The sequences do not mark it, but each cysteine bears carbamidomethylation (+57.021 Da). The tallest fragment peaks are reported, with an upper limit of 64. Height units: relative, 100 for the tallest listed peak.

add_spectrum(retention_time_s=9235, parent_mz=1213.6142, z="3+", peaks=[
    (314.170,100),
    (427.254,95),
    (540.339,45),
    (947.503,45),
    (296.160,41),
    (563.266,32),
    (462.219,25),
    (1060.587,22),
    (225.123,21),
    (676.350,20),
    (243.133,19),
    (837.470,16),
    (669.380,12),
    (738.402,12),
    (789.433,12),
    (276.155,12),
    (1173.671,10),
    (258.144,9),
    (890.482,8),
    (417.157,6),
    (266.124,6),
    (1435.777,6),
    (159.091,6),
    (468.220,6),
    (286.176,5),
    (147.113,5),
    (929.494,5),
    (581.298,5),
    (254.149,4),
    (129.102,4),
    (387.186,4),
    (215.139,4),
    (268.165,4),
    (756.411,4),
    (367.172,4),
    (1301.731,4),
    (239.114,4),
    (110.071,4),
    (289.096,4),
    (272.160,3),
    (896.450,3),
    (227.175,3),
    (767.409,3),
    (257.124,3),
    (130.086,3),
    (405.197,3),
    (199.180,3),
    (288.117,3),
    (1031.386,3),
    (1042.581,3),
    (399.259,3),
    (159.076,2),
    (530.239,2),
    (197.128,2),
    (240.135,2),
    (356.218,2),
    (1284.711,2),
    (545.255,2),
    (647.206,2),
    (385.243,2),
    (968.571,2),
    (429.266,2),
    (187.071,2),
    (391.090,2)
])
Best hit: [Formyl]-LTALIESVLTTHQPTWDDCQQLLGTLLTGEEK
Est. probability: 90%
Next best: none close
Modified residues: formylation on the N-terminus
Chemical formula: C159H256N40O55S
Monoisotopic mass: 3637.8185 Da
Precursor mass error: +0.6 ppm
Backbone bonds with an ion: 20 of 31
Observed mass: 3637.821 Da
Explained peaks: 147.113 (y1) | 276.155 (y2) | 405.197 (y3) | 462.219 (y4) | 563.266 (y5) | 676.350 (y6) | 789.433 (y7) | 890.482 (y8) | 947.503 (y9) | 1060.587 (y10) | 1173.671 (y11) | 1301.731 (y12) | 243.133 (b2) | 314.170 (b3) | 427.254 (b4) | 540.339 (b5) | 669.380 (b6) | 756.411 (b7) | 968.571 (b9) | 1435.777 (b13) | 129.102 (y1-H2O) | 130.086 (y1-NH3) | 258.144 (y2-H2O) | 387.186 (y3-H2O) | 545.255 (y5-H2O) | 929.494 (y9-H2O) | 1042.581 (y10-H2O) | 1284.711 (y12-NH3) | 225.123 (b2-H2O) | 296.160 (b3-H2O) | 738.402 (b7-H2O) | 837.470 (b8-H2O) | 215.139 (a2) | 286.176 (a3) | 399.259 (a4) | 159.076 (internal-GT) | 187.071 (internal-GE) | 199.180 (internal-LI-CO) | 227.175 (internal-LI) | 239.114 (internal-TH) | 254.149 (internal-LGT-H2O) | 257.124 (internal-QQ) | 266.124 (internal-HQ) | 272.160 (internal-LGT) | 288.117 (internal-TGE) | 289.096 (internal-CQ) | 356.218 (internal-LIE) | 367.172 (internal-THQ) | 385.243 (internal-LLGT) | 391.090 (internal-DDC) | 417.157 (internal-CQQ) | 468.220 (internal-TTHQ) | 530.239 (internal-CQQL) | 110.071 (immonium H) | 159.091 (immonium W)

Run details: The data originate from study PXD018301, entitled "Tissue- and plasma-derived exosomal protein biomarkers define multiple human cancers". The study's record names Homo sapiens and Mus musculus. Conditions of this sample: strain: Pan02 (pancreatic cancer cell line); material: exosomes from cell culture supernatant; extract: sequential ultracentrifugation, tryptic digest. Enzymatic digestion was performed using trypsin. Ion dissociation was performed by HCD.